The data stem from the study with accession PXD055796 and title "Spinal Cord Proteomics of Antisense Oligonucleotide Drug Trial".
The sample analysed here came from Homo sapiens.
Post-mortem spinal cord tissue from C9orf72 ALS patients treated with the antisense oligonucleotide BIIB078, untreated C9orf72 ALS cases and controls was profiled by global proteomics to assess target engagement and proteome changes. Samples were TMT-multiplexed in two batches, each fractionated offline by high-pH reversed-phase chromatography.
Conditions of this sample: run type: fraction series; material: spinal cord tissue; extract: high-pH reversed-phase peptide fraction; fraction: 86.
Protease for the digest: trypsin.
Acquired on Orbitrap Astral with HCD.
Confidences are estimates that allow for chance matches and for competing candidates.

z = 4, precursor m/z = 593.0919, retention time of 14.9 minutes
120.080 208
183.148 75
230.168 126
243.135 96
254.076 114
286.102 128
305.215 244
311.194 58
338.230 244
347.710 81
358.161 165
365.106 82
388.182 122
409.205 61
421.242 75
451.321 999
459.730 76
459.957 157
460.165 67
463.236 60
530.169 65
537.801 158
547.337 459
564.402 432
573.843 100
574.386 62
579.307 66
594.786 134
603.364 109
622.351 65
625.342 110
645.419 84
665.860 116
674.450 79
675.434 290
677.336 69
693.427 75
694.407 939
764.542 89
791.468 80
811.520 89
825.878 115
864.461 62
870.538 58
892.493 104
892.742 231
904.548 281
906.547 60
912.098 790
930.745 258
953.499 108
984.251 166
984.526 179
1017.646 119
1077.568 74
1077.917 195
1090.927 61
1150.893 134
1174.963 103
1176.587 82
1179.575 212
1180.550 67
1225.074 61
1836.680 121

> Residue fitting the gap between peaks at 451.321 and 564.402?
The residue matching the gap of 113.081 is leucine or isoleucine (L/I), residue mass 113.084.

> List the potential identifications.
[TMTpro]-IEFPILEDSSELQLK[TMTpro]
Estimated confidence: 99%

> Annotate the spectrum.
Imm-F 120.080, cleaved tag 305.215, int. LED 358.161, y1 451.321, b2 547.337, y2 564.402, y3-H2O 674.450, y3-NH3 675.434, b3 694.407, b4 791.468, b5 904.548, b6 1017.646